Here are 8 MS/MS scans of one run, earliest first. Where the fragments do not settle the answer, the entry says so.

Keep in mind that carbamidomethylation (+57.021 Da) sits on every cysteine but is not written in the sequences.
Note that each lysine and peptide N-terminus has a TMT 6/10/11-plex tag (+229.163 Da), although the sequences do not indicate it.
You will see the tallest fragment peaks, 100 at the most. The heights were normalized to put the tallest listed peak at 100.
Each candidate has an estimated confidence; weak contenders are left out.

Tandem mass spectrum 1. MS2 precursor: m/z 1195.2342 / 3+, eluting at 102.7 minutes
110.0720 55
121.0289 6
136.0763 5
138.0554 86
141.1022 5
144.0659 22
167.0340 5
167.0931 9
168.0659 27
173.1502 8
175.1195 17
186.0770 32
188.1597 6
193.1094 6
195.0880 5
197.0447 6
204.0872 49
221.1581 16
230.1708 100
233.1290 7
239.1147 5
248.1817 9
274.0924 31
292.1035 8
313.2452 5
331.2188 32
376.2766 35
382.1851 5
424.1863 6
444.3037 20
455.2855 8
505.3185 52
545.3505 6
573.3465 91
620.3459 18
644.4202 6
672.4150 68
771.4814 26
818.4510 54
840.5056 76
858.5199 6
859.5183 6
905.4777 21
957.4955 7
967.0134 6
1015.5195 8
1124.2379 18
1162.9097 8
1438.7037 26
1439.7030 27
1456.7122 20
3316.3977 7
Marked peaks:
376.2766  y1 +K
505.3185  y2 +E
620.3459  y3 +D
818.4510  y5 +PT
905.4777  y6 +S
1456.7122  y10
331.2188  b1 +T
444.3037  b2 +L
573.3465  b3 +E
672.4150  b4 +V
771.4814  b5 +V
1015.5195  y7-H2O
1438.7037  y10-H2O
1439.7030  y10-NH3
840.5056  b6-H3PO4
545.3505  a3
644.4202  a4
167.0931  internal GH-CO
195.0880  internal GH
424.1863  internal PYY
110.0720  immonium H
136.0763  immonium Y
230.1708  cleaved tag
Putative peptide: TLEVVS[+79.9663]PSQSVTGSAGHT[+79.9663]PYYQSPTDEK
Confidence: 0.20
Other contenders: TLEVVSPS[+79.9663]QSVTGSAGHT[+79.9663]PYYQSPTDEK (0.15); TLEVVS[+79.9663]PSQS[+79.9663]VTGSAGHTPYYQSPTDEK (0.05); TLEVVS[+79.9663]PS[+79.9663]QSVTGSAGHTPYYQSPTDEK (0.05)
Same sequence; the site is what is uncertain.

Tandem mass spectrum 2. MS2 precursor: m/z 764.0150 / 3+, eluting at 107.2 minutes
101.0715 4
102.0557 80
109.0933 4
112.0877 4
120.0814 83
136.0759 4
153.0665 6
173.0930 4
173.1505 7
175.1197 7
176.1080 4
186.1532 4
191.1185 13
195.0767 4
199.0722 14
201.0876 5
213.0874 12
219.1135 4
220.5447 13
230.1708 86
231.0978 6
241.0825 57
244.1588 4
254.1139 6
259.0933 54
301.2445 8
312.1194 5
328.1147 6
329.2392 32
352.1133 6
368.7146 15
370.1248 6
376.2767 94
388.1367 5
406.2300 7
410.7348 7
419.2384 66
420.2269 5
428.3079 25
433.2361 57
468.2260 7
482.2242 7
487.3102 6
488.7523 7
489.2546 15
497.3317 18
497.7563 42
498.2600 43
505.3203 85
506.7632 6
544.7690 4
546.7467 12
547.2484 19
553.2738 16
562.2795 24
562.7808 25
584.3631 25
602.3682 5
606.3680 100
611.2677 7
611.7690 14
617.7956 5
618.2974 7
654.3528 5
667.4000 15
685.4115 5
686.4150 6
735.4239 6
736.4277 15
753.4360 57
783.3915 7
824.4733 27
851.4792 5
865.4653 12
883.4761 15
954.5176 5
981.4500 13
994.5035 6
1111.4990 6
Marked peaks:
376.2767  y1 +K
505.3203  y2 +E
606.3680  y3 +T
753.4360  y4 +F
824.4733  y5 +A
329.2392  b1 +V
428.3079  b2 +V
783.3915  b5 +S[+79.9663]ST
487.3102  y2-H2O
244.1588  y2-H2O++
735.4239  y4-H2O
497.3317  b3-H3PO4
584.3631  b4-H3PO4
685.4115  b5-H3PO4
981.4500  b7-H3PO4
301.2445  a1
370.1248  internal EEE-H2O
388.1367  internal EEE
102.0557  immonium E
120.0814  immonium F
230.1708  cleaved tag
Putative peptide: VVS[+79.9663]STS[+79.9663]EEEEAFTEK
Confidence: 0.60
Other contenders: VVSST[+79.9663]S[+79.9663]EEEEAFTEK (0.25); VVSS[+79.9663]TS[+79.9663]EEEEAFTEK (0.10)
Same sequence; the site is what is uncertain.
Source protein: Oxidation resistance protein 1 (Oxr1, Q4KMM3); Residues: 199-213

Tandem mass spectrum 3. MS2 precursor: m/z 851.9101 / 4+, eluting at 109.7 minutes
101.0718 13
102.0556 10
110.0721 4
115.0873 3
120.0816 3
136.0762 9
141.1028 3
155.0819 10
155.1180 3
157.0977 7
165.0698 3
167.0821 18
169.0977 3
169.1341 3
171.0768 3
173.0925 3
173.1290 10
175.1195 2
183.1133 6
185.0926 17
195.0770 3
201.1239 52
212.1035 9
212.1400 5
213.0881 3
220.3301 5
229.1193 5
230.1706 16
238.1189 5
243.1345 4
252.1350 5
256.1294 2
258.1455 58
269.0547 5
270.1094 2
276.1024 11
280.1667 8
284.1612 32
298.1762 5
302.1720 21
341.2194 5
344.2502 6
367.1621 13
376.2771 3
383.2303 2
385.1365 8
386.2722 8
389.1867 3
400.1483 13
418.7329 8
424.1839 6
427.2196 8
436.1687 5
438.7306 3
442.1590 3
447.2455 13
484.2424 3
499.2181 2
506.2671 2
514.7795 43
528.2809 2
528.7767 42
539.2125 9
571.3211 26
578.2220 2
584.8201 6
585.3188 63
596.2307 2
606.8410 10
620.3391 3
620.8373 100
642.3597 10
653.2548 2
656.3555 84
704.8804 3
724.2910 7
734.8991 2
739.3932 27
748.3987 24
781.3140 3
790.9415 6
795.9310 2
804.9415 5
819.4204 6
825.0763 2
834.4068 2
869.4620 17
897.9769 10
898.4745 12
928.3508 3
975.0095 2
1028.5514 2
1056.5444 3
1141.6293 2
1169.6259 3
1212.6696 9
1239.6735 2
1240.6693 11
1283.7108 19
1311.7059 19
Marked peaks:
400.1483  y3 +TS[+79.9663]L
499.2181  y4 +V
386.2722  b1 +R
418.7329  b5++
447.2455  b6++ +G
1056.5444  b7 +Y
528.7767  b7++
1169.6259  b8 +L
585.3188  b8++
1240.6693  b9 +A
620.8373  b9++
1311.7059  b10 +A
656.3555  b10++
704.8804  b11++ +P
748.3987  b12++ +S
804.9415  b13++ +L
869.4620  b14++ +E
897.9769  b15++ +G
975.0095  b17++ +PG
201.1239  y2-H3PO4
302.1720  y3-H3PO4
438.7306  b6-NH3++
739.3932  b12-H2O++
795.9310  b13-H2O++
1028.5514  a7
1141.6293  a8
1212.6696  a9
1283.7108  a10
141.1028  internal AP-CO
155.0819  internal GP
157.0977  internal PS-CO
167.0821  internal PS-H2O
169.0977  internal AP
185.0926  internal PS
212.1035  internal GPG
213.0881  internal PD
238.1189  internal APS-H2O
243.1345  internal LE
252.1350  internal PGP
256.1294  internal APS
269.0547  internal TS[+79.9663]
270.1094  internal GPD
276.1024  internal QM[+15.9949]
280.1667  internal PSL-H2O
298.1762  internal PSL
341.2194  internal QLV
367.1621  internal PGPD
385.1365  internal PDGD
389.1867  internal M[+15.9949]QL
424.1839  internal PGPDG
427.2196  internal PSLE
442.1590  internal PDGDG
484.2424  internal PSLEG
539.2125  internal PGPDGD
101.0718  immonium Q
102.0556  immonium E
110.0721  immonium H
136.0762  immonium Y
230.1706  cleaved tag
898.4745  b15++ isotope
Putative peptide: RPSHEGYLAAPSLEGPGPDGDGQM[+15.9949]QLVTS[+79.9663]L
Confidence: 0.98
Source protein: Adhesion G protein-coupled receptor L1 (Adgrl1, Q80TR1); Residues: 1437-1466

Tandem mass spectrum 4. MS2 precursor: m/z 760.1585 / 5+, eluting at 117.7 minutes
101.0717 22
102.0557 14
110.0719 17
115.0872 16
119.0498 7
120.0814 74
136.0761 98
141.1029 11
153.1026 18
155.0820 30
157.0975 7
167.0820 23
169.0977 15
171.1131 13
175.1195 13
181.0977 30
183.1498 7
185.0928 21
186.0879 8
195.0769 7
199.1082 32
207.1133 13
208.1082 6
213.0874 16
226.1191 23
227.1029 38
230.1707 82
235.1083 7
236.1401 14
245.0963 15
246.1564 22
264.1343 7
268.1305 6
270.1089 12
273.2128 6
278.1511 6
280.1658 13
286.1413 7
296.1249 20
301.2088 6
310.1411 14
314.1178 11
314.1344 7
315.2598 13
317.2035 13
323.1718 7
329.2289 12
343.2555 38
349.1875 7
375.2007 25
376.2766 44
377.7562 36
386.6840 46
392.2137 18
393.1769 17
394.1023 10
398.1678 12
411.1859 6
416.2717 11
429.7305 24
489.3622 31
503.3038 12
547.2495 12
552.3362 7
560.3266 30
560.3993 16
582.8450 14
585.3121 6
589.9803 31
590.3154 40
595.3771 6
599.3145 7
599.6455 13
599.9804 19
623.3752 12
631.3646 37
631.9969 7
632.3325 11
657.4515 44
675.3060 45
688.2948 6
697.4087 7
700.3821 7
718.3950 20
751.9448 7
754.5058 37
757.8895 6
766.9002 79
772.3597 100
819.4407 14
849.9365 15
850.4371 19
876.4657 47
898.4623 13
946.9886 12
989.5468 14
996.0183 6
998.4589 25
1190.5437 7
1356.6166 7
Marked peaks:
175.1195  y1 +R
246.1564  y2 +A
375.2007  y3 +E
547.2495  y5 +GD
675.3060  y7 +GA
772.3597  y8 +P
386.6840  y8++
998.4589  y10 +PE
317.2035  b1 +S
416.2717  b2 +V
503.3038  b3 +S
560.3266  b4 +G
631.3646  b5 +A
718.3950  b6 +S
819.4407  b7 +T
876.4657  b8 +G
989.5468  b9 +L
700.3821  b6-H2O
186.0879  internal GAG
226.1191  internal PGA
394.1023  internal S[+79.9663]PE
398.1678  internal PGAGD
102.0557  immonium E
120.0814  immonium F
230.1707  cleaved tag
Putative peptide: SVSGASTGLSSS[+79.9663]PLSSPRSPVFSFS[+79.9663]PEPGAGDEAR
Confidence: 0.15
Other contenders: SVSGASTGLSSSPLSSPRS[+79.9663]PVFSFS[+79.9663]PEPGAGDEAR (0.05); SVSGASTGLSSS[+79.9663]PLSSPRS[+79.9663]PVFSFSPEPGAGDEAR (0.05); SVSGASTGLS[+79.9663]SSPLSSPRSPVFSFS[+79.9663]PEPGAGDEAR (0.05)
Same sequence; the site is what is uncertain.

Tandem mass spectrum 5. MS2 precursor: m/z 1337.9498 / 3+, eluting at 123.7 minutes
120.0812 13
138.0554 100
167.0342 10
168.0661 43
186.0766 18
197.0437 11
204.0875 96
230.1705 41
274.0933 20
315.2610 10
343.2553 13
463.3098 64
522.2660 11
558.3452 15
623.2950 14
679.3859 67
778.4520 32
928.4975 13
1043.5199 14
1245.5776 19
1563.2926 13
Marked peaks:
463.3098  y2 +SK
679.3859  y4 +TD
778.4520  y5 +V
343.2553  b1 +L
558.3452  b3 +SQ
928.4975  b7-H3PO4
1043.5199  b8-H3PO4
1245.5776  b10-H3PO4
315.2610  a1
120.0812  immonium F
230.1705  cleaved tag
Putative peptide: LSQTAS[+79.9663]EDSDVFGEADAIQNNGTSAEDTAVTDSK
Confidence: 0.35
Other contenders: LSQT[+79.9663]ASEDSDVFGEADAIQNNGTSAEDTAVTDSK (0.25)
Same sequence; the site is what is uncertain.

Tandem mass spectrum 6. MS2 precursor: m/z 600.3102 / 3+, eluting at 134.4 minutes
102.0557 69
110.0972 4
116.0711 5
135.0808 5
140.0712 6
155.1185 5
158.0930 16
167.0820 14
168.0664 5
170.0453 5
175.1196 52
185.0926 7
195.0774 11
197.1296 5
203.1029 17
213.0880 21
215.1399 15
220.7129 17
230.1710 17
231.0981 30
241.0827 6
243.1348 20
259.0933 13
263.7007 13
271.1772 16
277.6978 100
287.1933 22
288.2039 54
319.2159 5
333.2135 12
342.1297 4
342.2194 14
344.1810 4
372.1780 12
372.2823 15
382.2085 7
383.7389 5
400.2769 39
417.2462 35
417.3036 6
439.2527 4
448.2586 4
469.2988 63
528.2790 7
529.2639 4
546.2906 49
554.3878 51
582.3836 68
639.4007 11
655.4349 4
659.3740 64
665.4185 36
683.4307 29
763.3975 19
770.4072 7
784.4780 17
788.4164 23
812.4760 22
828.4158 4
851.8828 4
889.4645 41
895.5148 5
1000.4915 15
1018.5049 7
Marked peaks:
175.1196  y1 +R
288.2039  y2 +L
417.2462  y3 +E
546.2906  y4 +E
659.3740  y5 +L
788.4164  y6 +E
889.4645  y7 +T
1018.5049  y8 +E
287.1933  b1 +G
400.2769  b2 +L
158.0930  y1-NH3
271.1772  y2-NH3
528.2790  y4-H2O
529.2639  y4-NH3
770.4072  y6-H2O
1000.4915  y8-H2O
469.2988  b3-H3PO4
582.3836  b4-H3PO4
683.4307  b5-H3PO4
763.3975  b5-H2O
812.4760  b6-H3PO4
372.2823  a2
197.1296  internal LT-H2O
203.1029  internal TE-CO
213.0880  internal TE-H2O
215.1399  internal LT
231.0981  internal TE
241.0827  internal EE-H2O
243.1348  internal EL
259.0933  internal EE
344.1810  internal LTE
372.1780  internal ELE
102.0557  immonium E
230.1710  cleaved tag
Putative peptide: GLS[+79.9663]LTETELEELR
Confidence: 0.99
Source protein: Coiled-coil domain-containing protein 136 (Ccdc136, Q3TVA9); Residues: 48-60

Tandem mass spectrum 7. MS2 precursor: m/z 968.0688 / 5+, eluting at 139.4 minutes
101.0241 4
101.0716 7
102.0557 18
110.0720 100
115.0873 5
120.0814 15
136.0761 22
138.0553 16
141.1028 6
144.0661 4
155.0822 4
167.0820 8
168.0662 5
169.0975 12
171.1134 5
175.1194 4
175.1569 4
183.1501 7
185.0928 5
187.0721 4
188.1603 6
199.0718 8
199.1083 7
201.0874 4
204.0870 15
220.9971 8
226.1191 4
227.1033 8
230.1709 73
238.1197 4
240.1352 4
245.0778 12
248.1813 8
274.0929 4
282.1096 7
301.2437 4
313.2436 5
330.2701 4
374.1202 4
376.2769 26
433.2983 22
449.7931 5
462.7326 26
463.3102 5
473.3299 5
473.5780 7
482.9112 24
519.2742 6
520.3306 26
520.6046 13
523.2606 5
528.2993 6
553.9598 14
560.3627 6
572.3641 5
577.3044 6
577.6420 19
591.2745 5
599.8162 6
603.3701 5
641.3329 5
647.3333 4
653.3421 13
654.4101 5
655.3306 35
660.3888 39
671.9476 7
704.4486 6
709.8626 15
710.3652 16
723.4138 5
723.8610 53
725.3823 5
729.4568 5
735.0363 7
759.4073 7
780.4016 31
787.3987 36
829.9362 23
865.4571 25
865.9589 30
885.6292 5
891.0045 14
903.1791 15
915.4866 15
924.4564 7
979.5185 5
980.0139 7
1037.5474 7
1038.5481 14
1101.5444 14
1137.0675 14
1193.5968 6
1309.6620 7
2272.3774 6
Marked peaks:
376.2769  y1 +K
433.2983  y2 +G
520.3306  y3 +S
654.4101  y8++
591.2745  b4
787.3987  b6 +PV
924.4564  b7 +H
462.7326  b7++
1037.5474  b8 +I
519.2742  b8++
1309.6620  b11 +SGQ
655.3306  b11++
723.8610  b12++ +H
482.9112  b12+++
780.4016  b13++ +L
520.6046  b13+++
829.9362  b14++ +V
865.4571  b15++ +A
577.3044  b15+++
979.5185  b17++ +VE
653.3421  b17+++
1101.5444  b19++ +ED
1137.0675  b20++ +A
603.3701  y4-CH4SO
660.3888  y5-CH4SO
759.4073  a6
155.0822  internal GP
171.1134  internal VA
187.0721  internal DA
201.0874  internal AE
245.0778  internal ED
374.1202  internal EED
572.3641  internal DVK
101.0716  immonium Q
102.0557  immonium E
110.0720  immonium H
230.1709  cleaved tag
865.9589  b15++ isotope
980.0139  b17++ isotope
Putative peptide: CGSGPVHISGQHLVAVEEDAES[+79.9663]EDEDEEDVKLLGM[+15.9949]SGK
Confidence: 0.85
Source protein: Nucleophosmin (Npm1, Q61937); Residues: 104-141

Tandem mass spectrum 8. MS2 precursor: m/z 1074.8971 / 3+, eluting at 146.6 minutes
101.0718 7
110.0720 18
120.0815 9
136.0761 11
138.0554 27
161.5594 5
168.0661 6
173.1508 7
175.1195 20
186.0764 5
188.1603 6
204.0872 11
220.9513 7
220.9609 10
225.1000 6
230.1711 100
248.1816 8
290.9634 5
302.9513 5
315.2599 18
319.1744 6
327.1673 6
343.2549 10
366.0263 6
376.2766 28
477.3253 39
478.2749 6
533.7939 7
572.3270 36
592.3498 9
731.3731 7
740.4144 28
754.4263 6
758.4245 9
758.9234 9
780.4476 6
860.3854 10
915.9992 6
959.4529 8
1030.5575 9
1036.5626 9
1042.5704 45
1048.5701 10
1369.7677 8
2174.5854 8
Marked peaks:
376.2766  y1 +K
477.3253  y2 +T
592.3498  y3 +D
1369.7677  y8
758.9234  y9++ +F
915.9992  y12++ +VSQ
343.2549  b1 +L
572.3270  b4 +GGD
758.4245  b6 +VS
740.4144  b6-H2O
315.2599  a1
101.0718  immonium Q
120.0815  immonium F
230.1711  cleaved tag
Putative peptide: LGGDVSPT[+79.9663]QIDVSQFGSFKEDTK
Confidence: 0.50
Other contenders: LGGDVS[+79.9663]PTQIDVSQFGSFKEDTK (0.40)
Same sequence; the site is what is uncertain.
Source protein: Microtubule-associated protein 1B (Map1b, P14873); Residues: 1492-1514

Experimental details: Taxon: Mus musculus. Sample conditions: method: TMT labelled, phosphopeptide enrichment, LC-MS/MS. Protease: trypsin. Fragmentation mode: HCD.